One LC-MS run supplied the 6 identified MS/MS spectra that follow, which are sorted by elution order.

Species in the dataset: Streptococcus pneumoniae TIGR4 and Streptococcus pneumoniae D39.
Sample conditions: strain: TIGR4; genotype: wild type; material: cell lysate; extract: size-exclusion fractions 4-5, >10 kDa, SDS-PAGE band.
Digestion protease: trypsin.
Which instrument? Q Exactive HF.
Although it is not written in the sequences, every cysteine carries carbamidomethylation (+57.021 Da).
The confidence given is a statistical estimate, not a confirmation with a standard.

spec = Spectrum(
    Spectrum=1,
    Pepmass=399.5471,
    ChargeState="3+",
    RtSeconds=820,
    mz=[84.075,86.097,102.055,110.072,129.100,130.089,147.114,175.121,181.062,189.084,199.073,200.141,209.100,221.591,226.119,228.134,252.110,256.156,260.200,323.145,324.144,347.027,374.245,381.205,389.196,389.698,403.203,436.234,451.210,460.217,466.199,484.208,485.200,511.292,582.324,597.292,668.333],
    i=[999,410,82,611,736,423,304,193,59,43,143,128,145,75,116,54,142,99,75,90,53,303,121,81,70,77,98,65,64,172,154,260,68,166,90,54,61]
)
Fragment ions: imm H 110.072 | y1-NH3 130.089 | imm L/I 86.097 | y1 147.114 | b4-H2O 484.208 | b8-H2O++ 460.217 | HN internal 252.110 | y3 374.245 | y4++ 256.156 | b7-H2O++ 403.203 | a1 102.055 | y2 260.200 | b4-NH3 485.200 | LAHN internal 436.234 | b6-H2O 668.333 | b5-H2O 597.292
Leading candidate: EDKELAHNIK
Match confidence: 90%
Other possibilities: none close

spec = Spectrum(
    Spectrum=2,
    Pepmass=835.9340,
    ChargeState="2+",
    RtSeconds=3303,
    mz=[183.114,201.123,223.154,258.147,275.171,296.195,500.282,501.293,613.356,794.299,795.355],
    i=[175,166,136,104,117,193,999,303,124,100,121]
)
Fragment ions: y4 500.282 | b3-H2O 296.195 | b2-H2O 183.114 | b2 201.123 | y5 613.356 | y2 275.171 | y2-NH3 258.147
Leading candidate: VTIAEESQEALPQQK
Match confidence: 90%
Other possibilities: none close

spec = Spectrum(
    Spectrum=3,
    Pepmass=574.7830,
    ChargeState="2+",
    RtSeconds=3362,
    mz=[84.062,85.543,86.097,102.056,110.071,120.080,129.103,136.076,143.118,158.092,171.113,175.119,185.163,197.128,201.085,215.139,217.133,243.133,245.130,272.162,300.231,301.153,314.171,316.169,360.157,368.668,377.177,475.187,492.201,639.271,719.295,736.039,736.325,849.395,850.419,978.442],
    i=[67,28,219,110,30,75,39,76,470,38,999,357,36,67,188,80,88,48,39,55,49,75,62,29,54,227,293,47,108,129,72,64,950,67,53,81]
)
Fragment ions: b2 171.113 | y6 736.325 | a2 143.118 | y1 175.119 | y3 377.177 | y6++ 368.668 | imm L/I 86.097 | AE internal 201.085 | y5 639.271 | imm E 102.056 | y4 492.201 | PF-CO internal 217.133 | y8 978.442 | EL-CO internal 215.139 | imm F 120.080 | y6-NH3 719.295 | y7 849.395 | AEL internal 314.171 | a3 272.162 | y3-NH3 360.157 | EL internal 243.133 | y4-NH3 475.187 | PF internal 245.130 | y1-NH3 158.092
Leading candidate: VAELPFDSDR
Match confidence: 99%
Other possibilities: none close

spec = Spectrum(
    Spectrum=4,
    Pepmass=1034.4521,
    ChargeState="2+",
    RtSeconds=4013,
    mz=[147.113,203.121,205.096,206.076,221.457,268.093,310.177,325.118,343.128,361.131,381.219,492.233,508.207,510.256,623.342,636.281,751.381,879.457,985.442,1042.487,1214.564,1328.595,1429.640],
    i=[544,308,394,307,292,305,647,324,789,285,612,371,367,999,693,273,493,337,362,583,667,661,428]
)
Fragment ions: y4 510.256 | b4-H2O 343.128 | y5 623.342 | y10 1214.564 | y11 1328.595 | y2 310.177 | y3 381.219 | y1 147.113 | y12 1429.640 | GF internal 205.096 | b5 508.207 | y7 879.457 | b4 361.131
Leading candidate: DSTGFMTNGDYQQIEAYK
Match confidence: 99%
Other possibilities: none close

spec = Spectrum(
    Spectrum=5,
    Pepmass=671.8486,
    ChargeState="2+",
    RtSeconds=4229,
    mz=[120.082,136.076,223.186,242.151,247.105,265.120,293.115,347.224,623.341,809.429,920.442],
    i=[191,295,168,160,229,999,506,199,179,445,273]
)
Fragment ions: a2 265.120 | b2 293.115 | y7 809.429 | imm Y 136.076 | y3 347.224 | imm F 120.082 | y5 623.341 | IQ internal 242.151
Leading candidate: EYIQSVFETVK
Match confidence: 90%
Other possibilities: none close

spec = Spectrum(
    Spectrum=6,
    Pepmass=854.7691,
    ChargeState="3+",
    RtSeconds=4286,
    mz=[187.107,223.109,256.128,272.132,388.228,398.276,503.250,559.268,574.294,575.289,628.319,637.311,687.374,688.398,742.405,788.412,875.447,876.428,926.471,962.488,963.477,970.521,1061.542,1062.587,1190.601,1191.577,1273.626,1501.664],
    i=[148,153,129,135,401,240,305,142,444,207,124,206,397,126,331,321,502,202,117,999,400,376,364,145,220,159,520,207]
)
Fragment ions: y9 962.488 | b13 1273.626 | y8 875.447 | y5 574.294 | y3 388.228 | y6 687.374 | b10 970.521 | y10 1061.542 | b8 742.405 | y7 788.412 | y4 503.250 | b4 398.276 | y11 1190.601 | b13++ 637.311 | VS internal 187.107 | y2-NH3 272.132 | b13-H2O++ 628.319
Leading candidate: KGIVSAGELDTSDVEVSSTLADVNR
Match confidence: 99%
Other possibilities: none close